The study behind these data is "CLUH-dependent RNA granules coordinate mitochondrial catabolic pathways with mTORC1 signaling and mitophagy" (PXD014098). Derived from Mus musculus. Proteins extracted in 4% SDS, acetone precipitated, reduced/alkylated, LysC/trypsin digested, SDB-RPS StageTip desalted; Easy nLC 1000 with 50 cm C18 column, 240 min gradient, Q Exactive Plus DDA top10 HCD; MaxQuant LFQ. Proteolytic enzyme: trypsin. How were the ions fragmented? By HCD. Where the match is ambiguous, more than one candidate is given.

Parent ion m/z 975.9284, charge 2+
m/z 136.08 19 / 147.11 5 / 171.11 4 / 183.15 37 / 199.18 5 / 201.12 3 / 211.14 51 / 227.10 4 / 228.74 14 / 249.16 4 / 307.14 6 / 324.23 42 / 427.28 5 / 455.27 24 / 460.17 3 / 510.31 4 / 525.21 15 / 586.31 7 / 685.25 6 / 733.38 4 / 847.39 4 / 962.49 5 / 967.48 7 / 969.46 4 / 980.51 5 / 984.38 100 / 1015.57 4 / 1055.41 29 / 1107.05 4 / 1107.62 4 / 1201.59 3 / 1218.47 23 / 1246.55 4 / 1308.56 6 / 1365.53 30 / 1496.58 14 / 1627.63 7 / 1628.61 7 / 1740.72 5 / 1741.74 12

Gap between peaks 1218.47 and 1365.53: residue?
Between the peaks lies a gap of 147.06, matching phenylalanine (F), for which the residue mass is 147.07.

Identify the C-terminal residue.
Lysine, symbol K.

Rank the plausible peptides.
PLLMMFYAPW[Oxidation]C[Carbamidomethyl]SMC[Carbamidomethyl]K (fairly high, 85%); alternatively PLLMMFYAP[Oxidation]WC[Carbamidomethyl]SMC[Carbamidomethyl]K (very low, 10%)
Too few site-determining ions to place the modification firmly.

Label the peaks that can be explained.
y7 = 984.38 | b2 = 211.14 | b3 = 324.23 | a2 = 183.15 | y10 = 1365.53 | y8 = 1055.41 | b4 = 455.27 | y9 = 1218.47 | immonium Y = 136.08 | y4 = 525.21 | y11 = 1496.58 | b5 = 586.31 | b8 = 967.48 | y12 = 1627.63 | y2 = 307.14 | y5 = 685.25 | y1 = 147.11 | a4 = 427.28 | y13 = 1740.72 | b6 = 733.38 | int PW[Oxidation]C[Carbamidomethyl] = 460.17

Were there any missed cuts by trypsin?
None present.

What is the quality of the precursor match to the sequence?
The m/z should be 975.9258 in theory, so the error is +2.7 ppm.

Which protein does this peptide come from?
Protein disulfide-isomerase A5 (Pdia5, Q921X9), residues 170 to 184.